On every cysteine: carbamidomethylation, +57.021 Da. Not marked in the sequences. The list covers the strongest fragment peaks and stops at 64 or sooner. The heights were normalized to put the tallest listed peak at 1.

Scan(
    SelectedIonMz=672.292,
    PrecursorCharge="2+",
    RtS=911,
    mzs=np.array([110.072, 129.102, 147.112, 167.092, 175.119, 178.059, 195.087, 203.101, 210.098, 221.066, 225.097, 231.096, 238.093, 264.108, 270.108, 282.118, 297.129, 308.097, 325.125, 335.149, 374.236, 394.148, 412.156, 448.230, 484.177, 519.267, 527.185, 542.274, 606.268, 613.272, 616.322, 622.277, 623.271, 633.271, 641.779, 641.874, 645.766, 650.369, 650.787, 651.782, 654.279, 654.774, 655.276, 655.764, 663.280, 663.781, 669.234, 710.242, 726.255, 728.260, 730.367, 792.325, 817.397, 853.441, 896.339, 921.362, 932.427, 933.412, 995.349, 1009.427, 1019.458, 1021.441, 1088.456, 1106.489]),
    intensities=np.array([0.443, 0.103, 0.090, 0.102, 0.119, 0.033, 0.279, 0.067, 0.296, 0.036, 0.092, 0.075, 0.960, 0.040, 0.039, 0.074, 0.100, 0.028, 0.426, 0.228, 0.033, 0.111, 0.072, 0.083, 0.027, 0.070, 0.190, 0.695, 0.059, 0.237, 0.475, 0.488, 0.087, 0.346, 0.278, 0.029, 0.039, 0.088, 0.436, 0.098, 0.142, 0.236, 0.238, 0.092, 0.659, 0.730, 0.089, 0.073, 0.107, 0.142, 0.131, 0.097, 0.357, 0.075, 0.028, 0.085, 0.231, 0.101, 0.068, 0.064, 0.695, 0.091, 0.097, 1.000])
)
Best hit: (carb)-GHSSDSNPAICR
Certainty: 0.99
Alternatives: none found
Intensity explained: 64%; Bonds covered: 11 of 11; From protein: RRP12-like protein (RRP12, Q5JTH9); Protein positions: 21-32; Species: Homo sapiens; Residues whose order the peaks leave open: none
Peak assignments:
y1: 175.119
y2: 335.149
y3: 448.230
y4: 519.267
y5: 616.322
y6: 730.367
y7: 817.397
y8: 932.427
y9: 1019.458
y10: 1106.489
y11(2+): 622.277
b2: 238.093
b3: 325.125
b4: 412.156
b5: 527.185
b7: 728.260
b9: 896.339
b10: 1009.427
y11-18(2+): 613.272
b4-18: 394.148
b7-18: 710.242
a2: 210.098
a3: 297.129
precursor-18(2+): 663.280
precursor-17(2+): 663.781
int. HS: 225.097
immonium H: 110.072

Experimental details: Source organism: Homo sapiens. Sample conditions: strain: U2OS; treatment: hydroxyurea; time: 24 h; extract: His10-SUMO-2 conjugate purification (denaturing). Protease: trypsin. The technique used to fragment the peptides was HCD.